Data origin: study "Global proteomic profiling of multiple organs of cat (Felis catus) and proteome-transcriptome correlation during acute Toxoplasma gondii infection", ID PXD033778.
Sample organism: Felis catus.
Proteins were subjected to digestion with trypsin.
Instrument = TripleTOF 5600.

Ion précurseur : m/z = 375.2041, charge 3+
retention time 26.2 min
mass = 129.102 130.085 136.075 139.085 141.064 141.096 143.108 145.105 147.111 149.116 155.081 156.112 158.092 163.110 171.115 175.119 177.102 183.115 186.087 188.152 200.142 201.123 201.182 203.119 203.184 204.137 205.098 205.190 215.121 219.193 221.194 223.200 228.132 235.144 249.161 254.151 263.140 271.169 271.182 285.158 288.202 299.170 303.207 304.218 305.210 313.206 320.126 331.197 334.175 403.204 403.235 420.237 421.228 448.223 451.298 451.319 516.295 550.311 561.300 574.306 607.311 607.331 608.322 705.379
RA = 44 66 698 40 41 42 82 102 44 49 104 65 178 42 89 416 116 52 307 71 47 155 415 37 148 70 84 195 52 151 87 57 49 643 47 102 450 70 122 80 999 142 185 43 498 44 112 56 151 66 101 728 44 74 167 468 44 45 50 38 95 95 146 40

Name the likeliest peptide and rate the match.
[iTRAQ8plex]-DPGFDLR
Chance of being right: 0.98

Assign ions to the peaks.
y1 +R = 175.119, y2 +L = 288.202, y3 +D = 403.235, y5 +GF = 607.311, b1 +[iTRAQ8plex]-D = 420.237, b3 +PG = 574.306, y1-NH3 = 158.092, whole tag = 305.210

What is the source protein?
Chromosome 11 open reading frame 54 (CD1H11orf54, A0ABI7XIT2), residues 240 to 246.